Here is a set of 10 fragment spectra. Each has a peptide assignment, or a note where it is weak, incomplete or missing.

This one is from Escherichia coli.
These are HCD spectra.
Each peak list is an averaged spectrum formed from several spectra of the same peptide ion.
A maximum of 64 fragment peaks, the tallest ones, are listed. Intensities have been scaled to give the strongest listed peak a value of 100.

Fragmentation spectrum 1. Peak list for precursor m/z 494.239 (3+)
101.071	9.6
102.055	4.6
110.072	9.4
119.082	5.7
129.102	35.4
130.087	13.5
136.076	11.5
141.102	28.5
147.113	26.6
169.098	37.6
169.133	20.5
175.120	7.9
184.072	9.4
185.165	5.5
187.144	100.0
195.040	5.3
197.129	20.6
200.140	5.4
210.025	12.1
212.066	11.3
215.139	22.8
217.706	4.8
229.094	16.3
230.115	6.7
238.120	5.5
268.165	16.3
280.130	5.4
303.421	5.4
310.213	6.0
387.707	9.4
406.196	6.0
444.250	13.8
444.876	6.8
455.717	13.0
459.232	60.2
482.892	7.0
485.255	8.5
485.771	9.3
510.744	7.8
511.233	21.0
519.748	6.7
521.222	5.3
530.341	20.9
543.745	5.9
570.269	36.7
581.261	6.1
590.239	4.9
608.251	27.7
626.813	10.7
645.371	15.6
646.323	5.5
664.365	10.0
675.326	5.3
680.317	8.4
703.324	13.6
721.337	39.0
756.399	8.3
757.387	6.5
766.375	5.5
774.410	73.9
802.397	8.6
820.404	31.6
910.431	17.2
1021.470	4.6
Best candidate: NNITQGSGKEW[Dioxidation]SK
How sure: confident, 99%
PTMs: dioxidation on W11; Cleavages seen: 7 of 12
Matched peaks: 570.27 [y10^2], 129.10 [y1-H2O], 147.11 [y1], 511.23 [y9-NH3^2], 910.43 [y8], 229.09 [b2], 130.09 [y1-NH3], 455.72 [y8^2], 212.07 [b2-NH3], 626.81 [y11^2], 101.07 [immonium Q], 510.74 [y9-H2O^2], 519.75 [y9^2], 581.26 [y4], 766.38 [y6], 675.33 [y12-NH3^2], 102.06 [immonium E], 1021.47 [y9-NH3]

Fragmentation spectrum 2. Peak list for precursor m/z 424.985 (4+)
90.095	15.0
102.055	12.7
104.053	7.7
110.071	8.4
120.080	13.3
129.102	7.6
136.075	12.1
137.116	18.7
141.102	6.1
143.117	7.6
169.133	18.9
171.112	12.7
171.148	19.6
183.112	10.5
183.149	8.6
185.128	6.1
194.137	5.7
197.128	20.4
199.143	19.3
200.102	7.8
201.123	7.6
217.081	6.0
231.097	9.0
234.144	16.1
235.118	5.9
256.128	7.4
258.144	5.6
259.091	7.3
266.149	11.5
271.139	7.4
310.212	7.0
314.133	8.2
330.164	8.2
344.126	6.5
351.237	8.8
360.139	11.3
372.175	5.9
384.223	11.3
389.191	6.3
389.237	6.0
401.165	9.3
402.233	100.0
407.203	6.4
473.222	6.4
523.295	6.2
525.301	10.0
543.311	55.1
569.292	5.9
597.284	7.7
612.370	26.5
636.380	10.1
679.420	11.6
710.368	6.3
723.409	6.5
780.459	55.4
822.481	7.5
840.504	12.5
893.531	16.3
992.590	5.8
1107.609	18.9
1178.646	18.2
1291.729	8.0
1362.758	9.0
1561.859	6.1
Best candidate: VVM[Oxidation]SEELLPAPIPASK
How sure: fairly confident, 90%
PTMs: oxidation on M3; Cleavages seen: 5 of 15
Matched peaks: 402.23 [y4], 780.46 [y8], 612.37 [y6], 171.15 [a2], 199.14 [b2], 234.14 [y2], 102.06 [immonium E], 266.15 [int PAP], 384.22 [y4-H2O], 104.05 [immonium M], 129.10 [y1-H2O], 256.13 [int PAS], 372.18 [int EEL]

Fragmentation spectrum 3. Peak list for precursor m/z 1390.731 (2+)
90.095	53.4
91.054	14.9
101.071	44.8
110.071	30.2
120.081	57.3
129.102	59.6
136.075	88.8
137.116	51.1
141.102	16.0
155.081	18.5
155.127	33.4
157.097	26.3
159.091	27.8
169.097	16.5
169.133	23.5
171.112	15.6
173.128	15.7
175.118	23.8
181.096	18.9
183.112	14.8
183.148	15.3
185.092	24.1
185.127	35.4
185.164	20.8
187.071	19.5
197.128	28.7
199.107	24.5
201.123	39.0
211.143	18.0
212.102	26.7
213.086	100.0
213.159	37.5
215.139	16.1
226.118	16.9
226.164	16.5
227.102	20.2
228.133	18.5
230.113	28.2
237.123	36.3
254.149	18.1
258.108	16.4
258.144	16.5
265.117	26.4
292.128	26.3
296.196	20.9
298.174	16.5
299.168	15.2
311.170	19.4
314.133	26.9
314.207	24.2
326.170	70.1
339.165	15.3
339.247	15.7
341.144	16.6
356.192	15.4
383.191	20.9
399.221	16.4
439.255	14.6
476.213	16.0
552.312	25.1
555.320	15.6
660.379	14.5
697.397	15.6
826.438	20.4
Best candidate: LVTYQTDANGQPVNQILVEAATDIAK[Label:13C(6)15N(2)]
How sure: fairly confident, 90%
PTMs: a heavy SILAC label on K26; Cleavages seen: 8 of 25; Organism: Escherichia coli
Matched peaks: 136.08 [immonium Y], 137.12 [y1-H2O], 101.07 [immonium Q], 213.16 [b2], 155.13 [y1], 314.21 [b3], 296.20 [b3-H2O], 185.16 [a2], 826.44 [y8], 226.16 [y2], 339.25 [y3], 697.40 [y7], 555.32 [y5]

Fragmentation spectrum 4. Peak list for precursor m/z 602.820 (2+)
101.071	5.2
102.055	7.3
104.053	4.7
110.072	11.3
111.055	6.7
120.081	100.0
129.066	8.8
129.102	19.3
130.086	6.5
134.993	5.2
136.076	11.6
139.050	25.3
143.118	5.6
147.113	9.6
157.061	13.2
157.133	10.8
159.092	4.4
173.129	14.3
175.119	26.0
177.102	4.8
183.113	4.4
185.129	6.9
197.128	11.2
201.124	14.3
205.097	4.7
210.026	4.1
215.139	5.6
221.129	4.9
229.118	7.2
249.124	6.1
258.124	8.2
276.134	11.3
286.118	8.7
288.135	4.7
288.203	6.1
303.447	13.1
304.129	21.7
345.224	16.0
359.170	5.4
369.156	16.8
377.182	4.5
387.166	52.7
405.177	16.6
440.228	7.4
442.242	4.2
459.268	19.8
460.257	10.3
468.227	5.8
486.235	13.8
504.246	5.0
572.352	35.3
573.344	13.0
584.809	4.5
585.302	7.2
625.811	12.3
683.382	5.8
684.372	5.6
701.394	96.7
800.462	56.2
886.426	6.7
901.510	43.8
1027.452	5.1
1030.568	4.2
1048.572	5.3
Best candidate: [Acetyl]-GGFTVELNGIR
How sure: confident, 99%
PTMs: acetylation on the N-terminus; Cleavages seen: 9 of 10; Organism: Escherichia coli
Matched peaks: 120.08 [immonium F], 701.39 [y6], 800.46 [y7], 387.17 [b4-H2O], 901.51 [y8], 572.35 [y5], 175.12 [y1], 139.05 [b2-H2O], 304.13 [b3], 459.27 [y4], 405.18 [b4], 345.22 [y3], 173.13 [int TV-CO], 201.12 [int TV], 486.24 [b5-H2O], 157.06 [b2], 276.13 [a3], 129.07 [a2], 286.12 [b3-H2O], 102.06 [immonium E], 229.12 [int VE], 288.20 [y2], 249.12 [int FT], 683.38 [y6-H2O], 684.37 [y6-NH3], 1048.57 [y9], 504.25 [b5], 221.13 [int FT-CO], 177.10 [int GF-CO], 205.10 [int GF], 377.18 [a4], 183.11 [int TV-H2O], 442.24 [y4-NH3], 1030.57 [y9-H2O]

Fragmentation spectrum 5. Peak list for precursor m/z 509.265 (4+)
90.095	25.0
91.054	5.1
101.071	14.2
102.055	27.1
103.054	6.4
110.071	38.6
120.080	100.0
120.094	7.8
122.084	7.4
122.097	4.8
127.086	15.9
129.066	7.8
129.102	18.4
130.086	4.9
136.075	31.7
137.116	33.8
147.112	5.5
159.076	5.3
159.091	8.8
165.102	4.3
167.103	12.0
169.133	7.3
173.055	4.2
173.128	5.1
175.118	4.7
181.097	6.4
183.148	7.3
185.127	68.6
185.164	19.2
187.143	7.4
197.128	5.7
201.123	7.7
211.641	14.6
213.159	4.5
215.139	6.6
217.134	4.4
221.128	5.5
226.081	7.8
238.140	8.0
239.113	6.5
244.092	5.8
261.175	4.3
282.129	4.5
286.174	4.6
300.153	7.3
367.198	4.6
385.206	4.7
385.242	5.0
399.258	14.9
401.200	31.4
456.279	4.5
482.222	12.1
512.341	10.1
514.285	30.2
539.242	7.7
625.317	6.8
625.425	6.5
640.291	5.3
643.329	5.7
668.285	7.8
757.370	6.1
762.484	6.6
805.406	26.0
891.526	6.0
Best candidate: IK[Label:13C(6)15N(2)]HTAIDGGTFQNEITDR[Label:13C(6)15N(4)]
How sure: fairly confident, 90%
PTMs: a heavy SILAC label on K2 and a heavy SILAC label on R18; Cleavages seen: 6 of 17; Organism: Escherichia coli
Matched peaks: 120.08 [immonium F], 185.13 [y1], 110.07 [immonium H], 401.20 [y3], 514.29 [y4], 102.06 [immonium E], 101.07 [immonium Q], 300.15 [y2], 625.32 [y5-H2O], 757.37 [y6], 643.33 [y5], 286.17 [int TAI]

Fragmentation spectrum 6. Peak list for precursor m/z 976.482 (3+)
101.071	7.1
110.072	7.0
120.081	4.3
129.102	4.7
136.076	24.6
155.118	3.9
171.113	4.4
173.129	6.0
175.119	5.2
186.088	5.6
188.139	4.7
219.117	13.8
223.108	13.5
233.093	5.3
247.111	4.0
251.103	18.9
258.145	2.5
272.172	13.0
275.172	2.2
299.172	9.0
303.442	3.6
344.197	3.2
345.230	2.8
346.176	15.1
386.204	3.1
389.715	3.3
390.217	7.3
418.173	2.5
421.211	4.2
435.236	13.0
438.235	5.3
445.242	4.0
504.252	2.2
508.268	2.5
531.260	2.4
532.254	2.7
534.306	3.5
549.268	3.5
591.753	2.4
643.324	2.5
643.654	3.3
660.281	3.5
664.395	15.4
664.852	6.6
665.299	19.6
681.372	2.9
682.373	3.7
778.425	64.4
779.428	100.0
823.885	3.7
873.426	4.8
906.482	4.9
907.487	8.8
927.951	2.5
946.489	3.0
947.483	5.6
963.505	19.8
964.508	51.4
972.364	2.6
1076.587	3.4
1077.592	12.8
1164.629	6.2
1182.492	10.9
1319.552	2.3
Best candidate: LLSKM[Oxidation]PTMAAM[Oxidation]CYKYSIGQPFVYPR
How sure: doubtful, 35%
Close rivals: LLSKM[Oxidation]PTM[Oxidation]AAMCYKYSIGQPFVYPR - doubtful, 30%; LLSKMPTM[Oxidation]AAM[Oxidation]CYKYSIGQPFVYPR - doubtful, 25%
The peaks do not settle the modification site.
Organism: Escherichia coli
Matched peaks for the leading candidate: 778.43 [y6], 136.08 [immonium Y], 963.51 [y8], 272.17 [y2], 435.24 [y3], 299.17 [int IGQ], 101.07 [immonium Q], 175.12 [y1], 906.48 [y7], 120.08 [immonium F], 421.21 [int YSIG], 534.31 [y4], 1076.59 [y9], 389.72 [y6^2], 344.20 [int PFV], 386.20 [int SIGQ], 681.37 [y5], 258.15 [int SIG]

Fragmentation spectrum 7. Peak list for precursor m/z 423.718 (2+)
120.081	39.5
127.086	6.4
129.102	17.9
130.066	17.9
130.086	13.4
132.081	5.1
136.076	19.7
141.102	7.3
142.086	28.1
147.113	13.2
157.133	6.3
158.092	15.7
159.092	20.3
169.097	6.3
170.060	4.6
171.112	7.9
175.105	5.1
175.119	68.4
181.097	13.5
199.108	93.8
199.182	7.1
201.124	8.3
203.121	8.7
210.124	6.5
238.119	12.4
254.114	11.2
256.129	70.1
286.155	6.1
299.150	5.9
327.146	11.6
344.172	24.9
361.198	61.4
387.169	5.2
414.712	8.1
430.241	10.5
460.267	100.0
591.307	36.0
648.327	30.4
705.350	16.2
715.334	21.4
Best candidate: [Formyl]-LGGMVWR
How sure: confident, 99%
PTMs: formylation on the N-terminus; Cleavages seen: 6 of 6; Organism: Escherichia coli
Matched peaks: 460.27 [y3], 199.11 [b2], 256.13 [b3], 175.12 [y1], 361.20 [y2], 591.31 [y4], 648.33 [y5], 142.09 [b1], 344.17 [y2-NH3], 159.09 [immonium W], 705.35 [y6], 158.09 [y1-NH3], 181.10 [b2-H2O], 238.12 [b3-H2O], 414.71 [p-H2O^2], 171.11 [a2], 286.16 [int VW], 387.17 [b4]

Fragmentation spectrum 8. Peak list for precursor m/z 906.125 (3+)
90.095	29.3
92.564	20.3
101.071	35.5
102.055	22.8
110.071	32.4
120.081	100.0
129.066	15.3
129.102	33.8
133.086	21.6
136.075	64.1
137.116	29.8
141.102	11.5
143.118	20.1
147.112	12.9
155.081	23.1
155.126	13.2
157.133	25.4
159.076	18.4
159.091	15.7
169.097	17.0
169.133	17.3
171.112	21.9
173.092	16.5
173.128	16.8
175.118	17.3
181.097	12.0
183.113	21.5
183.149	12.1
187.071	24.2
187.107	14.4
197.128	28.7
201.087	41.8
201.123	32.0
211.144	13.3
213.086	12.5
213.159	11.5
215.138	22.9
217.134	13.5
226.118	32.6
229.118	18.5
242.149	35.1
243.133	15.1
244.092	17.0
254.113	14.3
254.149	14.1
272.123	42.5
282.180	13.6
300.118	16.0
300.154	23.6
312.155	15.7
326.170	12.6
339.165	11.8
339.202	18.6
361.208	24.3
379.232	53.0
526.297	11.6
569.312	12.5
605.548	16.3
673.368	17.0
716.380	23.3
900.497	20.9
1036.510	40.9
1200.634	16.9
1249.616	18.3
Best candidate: DALNQSLAEVQGQINVSFEFFPPR[Label:13C(6)15N(4)]
How sure: fairly confident, 90%
PTMs: a heavy SILAC label on R24; Cleavages seen: 8 of 23; Organism: Escherichia coli
Matched peaks: 120.08 [immonium F], 379.23 [y3], 1036.51 [y8], 101.07 [immonium Q], 187.07 [b2], 300.15 [b3], 102.06 [immonium E], 159.08 [a2], 1249.62 [y10], 673.37 [y5], 282.18 [y2], 526.30 [y4]

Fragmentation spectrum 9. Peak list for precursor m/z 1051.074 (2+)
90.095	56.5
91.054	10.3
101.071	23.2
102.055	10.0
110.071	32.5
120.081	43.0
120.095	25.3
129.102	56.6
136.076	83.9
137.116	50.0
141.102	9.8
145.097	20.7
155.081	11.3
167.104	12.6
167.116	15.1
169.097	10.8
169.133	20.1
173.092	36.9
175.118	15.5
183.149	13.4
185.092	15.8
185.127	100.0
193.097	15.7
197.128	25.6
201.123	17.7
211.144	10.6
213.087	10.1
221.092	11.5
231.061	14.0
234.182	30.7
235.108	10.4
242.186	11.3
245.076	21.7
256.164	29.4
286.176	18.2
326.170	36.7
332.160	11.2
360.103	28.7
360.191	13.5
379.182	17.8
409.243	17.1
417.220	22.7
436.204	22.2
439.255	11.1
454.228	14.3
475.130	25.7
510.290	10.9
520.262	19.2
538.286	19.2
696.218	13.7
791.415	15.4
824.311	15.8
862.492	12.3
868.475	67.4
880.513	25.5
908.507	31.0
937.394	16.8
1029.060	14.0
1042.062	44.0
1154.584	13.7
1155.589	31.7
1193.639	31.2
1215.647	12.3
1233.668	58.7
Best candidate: R[Label:13C(6)15N(4)]IEELTGVPIDIISTGPDR[Label:13C(6)15N(4)]
How sure: fairly confident, 90%
PTMs: a heavy SILAC label on R1 and a heavy SILAC label on R19; Cleavages seen: 6 of 18; Organism: Escherichia coli
Matched peaks: 185.13 [y1], 868.48 [y8], 1233.67 [b11], 1042.06 [p-H2O^2], 326.17 [int PID], 1193.64 [y11], 908.51 [b8], 880.51 [a8], 538.29 [b4], 409.24 [b3], 167.12 [y1-H2O], 454.23 [y4], 439.26 [int PIDI], 510.29 [a4], 102.06 [immonium E]

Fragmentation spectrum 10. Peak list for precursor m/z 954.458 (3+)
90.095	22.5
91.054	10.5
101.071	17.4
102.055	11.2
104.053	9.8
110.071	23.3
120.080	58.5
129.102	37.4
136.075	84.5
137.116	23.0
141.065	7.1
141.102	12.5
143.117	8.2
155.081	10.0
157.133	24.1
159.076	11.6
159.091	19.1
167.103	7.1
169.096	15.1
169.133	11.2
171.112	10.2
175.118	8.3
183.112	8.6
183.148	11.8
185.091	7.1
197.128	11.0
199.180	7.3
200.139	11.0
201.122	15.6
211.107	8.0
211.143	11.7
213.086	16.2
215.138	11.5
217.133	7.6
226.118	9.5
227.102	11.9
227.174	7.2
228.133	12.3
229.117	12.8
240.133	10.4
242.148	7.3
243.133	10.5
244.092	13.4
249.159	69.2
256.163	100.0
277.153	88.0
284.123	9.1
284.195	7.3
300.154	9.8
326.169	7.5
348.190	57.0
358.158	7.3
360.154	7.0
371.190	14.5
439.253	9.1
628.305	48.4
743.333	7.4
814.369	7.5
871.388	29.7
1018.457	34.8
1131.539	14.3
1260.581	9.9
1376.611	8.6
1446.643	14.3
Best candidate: T[HexNAc]AEDAQK[Label:13C(6)15N(2)]YLAIADELFGADWADAR[Label:13C(6)15N(4)]
How sure: fairly confident, 90%
PTMs: an N-acetylhexosamine on T1, a heavy SILAC label on K7 and a heavy SILAC label on R24; Cleavages seen: 10 of 23; Organism: Escherichia coli
Matched peaks: 256.16 [y2], 277.15 [int YL], 136.08 [immonium Y], 249.16 [int YL-CO], 120.08 [immonium F], 348.19 [int YLA], 628.31 [y5], 1018.46 [y9], 871.39 [y8], 159.09 [immonium W], 101.07 [immonium Q], 371.19 [y3], 1131.54 [y10], 1446.64 [y13], 244.09 [int GAD], 215.14 [int EL-CO], 102.06 [immonium E], 243.13 [int EL], 1260.58 [y11], 300.15 [int IAD], 814.37 [y7], 743.33 [y6], 358.16 [b2-H2O]